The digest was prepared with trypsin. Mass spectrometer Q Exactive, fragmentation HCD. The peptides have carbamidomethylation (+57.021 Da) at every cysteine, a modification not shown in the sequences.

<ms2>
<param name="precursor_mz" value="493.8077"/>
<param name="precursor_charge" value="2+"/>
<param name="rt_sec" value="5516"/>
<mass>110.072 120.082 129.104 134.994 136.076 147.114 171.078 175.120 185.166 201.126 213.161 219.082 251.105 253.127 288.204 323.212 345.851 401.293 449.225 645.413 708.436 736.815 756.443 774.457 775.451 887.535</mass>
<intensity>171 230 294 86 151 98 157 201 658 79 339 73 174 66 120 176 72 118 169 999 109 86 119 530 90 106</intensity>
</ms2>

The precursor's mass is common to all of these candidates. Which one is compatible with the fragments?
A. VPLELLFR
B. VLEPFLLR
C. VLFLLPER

The answer is VLEPFLLR, option B. Per candidate, the matched b and y ions number 2 for A, 8 for B and 4 for C.

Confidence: confident
Annotated peaks:
mz,ion
120.082,immonium F
175.120,y1
185.166,a2
213.161,b2
288.204,y2
323.212,y5++
401.293,y3
645.413,y5
756.443,y6-H2O
774.457,y6
887.535,y7